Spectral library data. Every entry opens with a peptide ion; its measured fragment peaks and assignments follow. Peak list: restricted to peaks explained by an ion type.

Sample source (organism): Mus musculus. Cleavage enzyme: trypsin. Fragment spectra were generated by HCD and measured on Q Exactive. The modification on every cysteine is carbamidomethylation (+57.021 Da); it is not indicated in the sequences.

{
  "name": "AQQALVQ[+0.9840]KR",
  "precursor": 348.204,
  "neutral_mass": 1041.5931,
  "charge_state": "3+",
  "Mz": [84.045, 84.081, 86.097, 101.071, 112.087, 172.108, 175.118, 182.092, 183.076, 200.103, 266.165, 303.213, 311.134, 322.708, 328.162, 358.226, 413.744, 432.256, 477.775, 531.324, 644.409, 715.446],
  "i": [48, 39, 100, 19, 11, 13, 71, 16, 40, 31, 19, 51, 28, 17, 10, 16, 36, 71, 24, 74, 43, 21],
  "ion": ["imm Q-NH3", "imm K-NH3", "imm L/I", "imm Q", "imm R-NH3", "a2", "y1", "b2-H2O", "b2-NH3", "b2", "y4++", "y2", "b3-NH3", "y5++", "b3", "y6++", "y7-NH3++", "y3", "y8-NH3++", "y4", "y5", "y6"]
}
Reliability: firm, 99%